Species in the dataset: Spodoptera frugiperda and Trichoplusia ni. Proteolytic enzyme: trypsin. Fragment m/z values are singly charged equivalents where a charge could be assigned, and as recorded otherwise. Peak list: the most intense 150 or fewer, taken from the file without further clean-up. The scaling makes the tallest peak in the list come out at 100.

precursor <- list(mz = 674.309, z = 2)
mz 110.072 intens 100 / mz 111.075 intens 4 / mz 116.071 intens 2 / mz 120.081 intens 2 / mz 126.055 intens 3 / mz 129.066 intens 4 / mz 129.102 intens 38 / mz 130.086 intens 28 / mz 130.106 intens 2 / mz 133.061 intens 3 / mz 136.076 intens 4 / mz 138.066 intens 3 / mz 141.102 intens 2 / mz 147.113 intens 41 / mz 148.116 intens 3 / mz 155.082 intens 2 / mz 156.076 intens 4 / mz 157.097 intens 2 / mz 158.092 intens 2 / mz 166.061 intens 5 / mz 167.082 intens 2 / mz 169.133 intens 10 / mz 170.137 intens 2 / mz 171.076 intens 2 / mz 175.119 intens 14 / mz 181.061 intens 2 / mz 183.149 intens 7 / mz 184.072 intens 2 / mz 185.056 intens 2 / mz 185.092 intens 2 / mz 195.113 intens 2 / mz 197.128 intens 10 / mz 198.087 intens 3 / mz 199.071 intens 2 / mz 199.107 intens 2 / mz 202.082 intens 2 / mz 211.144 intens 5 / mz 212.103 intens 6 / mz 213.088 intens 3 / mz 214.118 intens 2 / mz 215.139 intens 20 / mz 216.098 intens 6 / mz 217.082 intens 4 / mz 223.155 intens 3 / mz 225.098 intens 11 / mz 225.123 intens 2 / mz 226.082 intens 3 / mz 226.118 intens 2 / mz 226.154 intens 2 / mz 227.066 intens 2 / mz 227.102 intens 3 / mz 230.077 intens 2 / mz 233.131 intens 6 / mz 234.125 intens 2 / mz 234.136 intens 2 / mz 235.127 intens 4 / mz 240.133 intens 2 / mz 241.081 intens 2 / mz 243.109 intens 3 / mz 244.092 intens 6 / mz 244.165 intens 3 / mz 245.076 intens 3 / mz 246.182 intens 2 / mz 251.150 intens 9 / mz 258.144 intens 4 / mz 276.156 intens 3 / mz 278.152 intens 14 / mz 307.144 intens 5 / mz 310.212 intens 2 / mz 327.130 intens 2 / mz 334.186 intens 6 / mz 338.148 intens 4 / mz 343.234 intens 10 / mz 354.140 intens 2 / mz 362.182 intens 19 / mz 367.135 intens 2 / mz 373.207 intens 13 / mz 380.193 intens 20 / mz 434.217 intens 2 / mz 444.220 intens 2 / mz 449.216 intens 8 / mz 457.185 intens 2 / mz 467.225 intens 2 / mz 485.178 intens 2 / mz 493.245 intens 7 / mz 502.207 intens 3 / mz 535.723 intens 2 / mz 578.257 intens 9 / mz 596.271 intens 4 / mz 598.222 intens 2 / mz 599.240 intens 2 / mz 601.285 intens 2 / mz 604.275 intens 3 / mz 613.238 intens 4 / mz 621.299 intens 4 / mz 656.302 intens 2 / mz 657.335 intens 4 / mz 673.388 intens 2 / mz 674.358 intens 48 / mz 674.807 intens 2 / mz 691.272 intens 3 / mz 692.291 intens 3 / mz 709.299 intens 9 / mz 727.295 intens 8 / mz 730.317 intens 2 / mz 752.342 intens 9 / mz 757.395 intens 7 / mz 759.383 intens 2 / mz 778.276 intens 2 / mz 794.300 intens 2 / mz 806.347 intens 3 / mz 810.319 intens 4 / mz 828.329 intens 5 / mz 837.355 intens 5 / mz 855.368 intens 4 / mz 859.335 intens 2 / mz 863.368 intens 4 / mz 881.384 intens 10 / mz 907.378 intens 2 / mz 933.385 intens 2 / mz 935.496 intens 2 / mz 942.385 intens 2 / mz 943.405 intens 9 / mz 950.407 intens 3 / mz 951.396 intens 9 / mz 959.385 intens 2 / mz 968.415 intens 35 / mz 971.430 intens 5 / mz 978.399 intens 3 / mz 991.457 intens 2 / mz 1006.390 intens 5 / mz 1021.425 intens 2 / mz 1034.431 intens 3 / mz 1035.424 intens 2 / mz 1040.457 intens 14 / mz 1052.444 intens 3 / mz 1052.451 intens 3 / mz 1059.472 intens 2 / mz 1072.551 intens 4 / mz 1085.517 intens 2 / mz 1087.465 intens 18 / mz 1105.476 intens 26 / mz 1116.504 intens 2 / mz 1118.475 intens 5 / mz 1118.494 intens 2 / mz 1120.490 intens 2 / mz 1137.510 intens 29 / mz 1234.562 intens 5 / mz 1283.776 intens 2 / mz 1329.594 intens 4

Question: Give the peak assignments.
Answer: 147.11 -> y1 | 278.15 -> y2 | 493.25 -> y4 | 621.30 -> y5 | 752.34 -> y6 | 881.38 -> y7 | 968.42 -> y8 | 1105.48 -> y9 | 380.19 -> b3 | 467.23 -> b4 | 596.27 -> b5 | 855.37 -> b7 | 129.10 -> y1-18 | 130.09 -> y1-17 | 604.28 -> y5-17 | 863.37 -> y7-18 | 950.41 -> y8-18 | 1087.47 -> y9-18 | 225.12 -> b2-18 | 362.18 -> b3-18 | 449.22 -> b4-18 | 578.26 -> b5-18 | 709.30 -> b6-18 | 837.36 -> b7-18 | 951.40 -> b8-18 | 1052.44 -> b9-18 | 215.14 -> a2 | 198.09 -> internal-NT-18 | 199.07 -> internal-SE-18 | 216.10 -> internal-NT | 217.08 -> internal-SE | 223.16 -> internal-LH-28 | 225.10 -> internal-HS | 243.11 -> internal-QN | 251.15 -> internal-LH | 354.14 -> internal-HSE | 485.18 -> internal-HSEM | 110.07 -> imm(H) | 111.08 -> imm(H) iso1 | 130.11 -> y1-18 iso1 | 148.12 -> y1 iso1

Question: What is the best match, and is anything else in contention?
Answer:
1. ELHSEMQNTMK - 99%

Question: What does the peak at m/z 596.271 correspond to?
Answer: You are looking at b5 at m/z 596.271, which corresponds to the first 5 residues (ELHSE), charge 1+.

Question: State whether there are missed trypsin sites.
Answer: Zero.

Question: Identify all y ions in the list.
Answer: y1, y2, y4, y5, y6, y7, y8 and y9.